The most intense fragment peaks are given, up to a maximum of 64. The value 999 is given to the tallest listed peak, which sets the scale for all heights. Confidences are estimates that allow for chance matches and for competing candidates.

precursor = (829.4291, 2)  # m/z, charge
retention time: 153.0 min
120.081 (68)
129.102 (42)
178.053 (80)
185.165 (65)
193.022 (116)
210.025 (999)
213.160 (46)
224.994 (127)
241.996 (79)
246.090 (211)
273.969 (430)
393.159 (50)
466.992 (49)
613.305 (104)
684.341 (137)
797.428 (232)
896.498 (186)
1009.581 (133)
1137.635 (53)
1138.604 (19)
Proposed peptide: MNFQQLVLASHNAGK 0.99
Theoretical neutral mass: 1656.8406 Da | Precursor mass error: +1.8 ppm | Bonds covered: 8 of 14 | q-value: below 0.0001 | Organism: Pseudomonas putida
Ions assigned:
y8	797.428
b2	246.090
y9	896.498
y7	684.341
y10	1009.581
y6	613.305
F immonium	120.081
y11	1137.635
b3	393.159
y1-H2O	129.102

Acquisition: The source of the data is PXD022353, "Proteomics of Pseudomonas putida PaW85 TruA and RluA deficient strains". The specimen is from Pseudomonas putida KT2440. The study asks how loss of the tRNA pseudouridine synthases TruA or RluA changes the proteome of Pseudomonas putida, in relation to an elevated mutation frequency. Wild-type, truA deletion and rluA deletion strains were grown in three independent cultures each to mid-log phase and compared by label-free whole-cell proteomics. Protease: trypsin. Source instrument: LTQ Orbitrap XL.